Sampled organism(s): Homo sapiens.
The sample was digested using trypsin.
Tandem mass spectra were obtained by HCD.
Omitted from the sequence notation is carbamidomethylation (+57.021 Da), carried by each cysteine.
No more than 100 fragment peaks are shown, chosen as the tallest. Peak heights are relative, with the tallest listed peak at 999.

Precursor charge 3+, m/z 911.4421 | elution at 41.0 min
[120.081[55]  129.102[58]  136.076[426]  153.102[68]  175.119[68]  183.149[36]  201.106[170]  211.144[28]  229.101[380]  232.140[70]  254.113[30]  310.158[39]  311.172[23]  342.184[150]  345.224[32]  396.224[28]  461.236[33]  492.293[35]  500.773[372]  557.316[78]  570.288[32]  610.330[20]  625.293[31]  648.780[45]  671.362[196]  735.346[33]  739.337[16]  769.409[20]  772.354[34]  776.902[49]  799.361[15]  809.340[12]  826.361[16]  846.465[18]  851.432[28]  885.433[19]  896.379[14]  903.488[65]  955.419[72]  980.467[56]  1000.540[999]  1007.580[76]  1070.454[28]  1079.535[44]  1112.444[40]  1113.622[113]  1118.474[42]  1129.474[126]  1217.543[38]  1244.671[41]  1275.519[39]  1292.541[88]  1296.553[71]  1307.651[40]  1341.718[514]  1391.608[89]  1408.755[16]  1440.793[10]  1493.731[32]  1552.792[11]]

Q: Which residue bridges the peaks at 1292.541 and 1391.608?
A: Gap: 99.067 | Match: valine (V) | Residue mass: 99.068

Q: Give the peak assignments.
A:
y1 +R: 175.119
y2 +G: 232.140
y3 +L: 345.224
y4 +F: 492.293
y5 +K(bio): 846.465
y6 +G: 903.488
y7 +P: 1000.540
y7++: 500.773
y8 +L: 1113.622
y8++: 557.316
y9 +M: 1244.671
y10 +P: 1341.718
y10++: 671.362
y11 +V: 1440.793
b6: 570.288
b8 +ND: 799.361
b11 +NSE: 1129.474
b12 +Y: 1292.541
b13 +V: 1391.608
b3-H2O: 254.113
b9-NH3: 896.379
b11-NH3: 1112.444
b12-NH3: 1275.519
internal-PL-CO: 183.149
internal-PM-CO: 201.106
internal-PL: 211.144
internal-PM: 229.101
internal-PML: 342.184
internal-PLGQ: 396.224
internal-PLGQND: 625.293
internal-PGK(bio)FL: 769.409
imm(F): 120.081
imm(Y): 136.076

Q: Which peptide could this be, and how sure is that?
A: SSPLGQNDNSEYVPMLPGK(bio)FLGR (90%)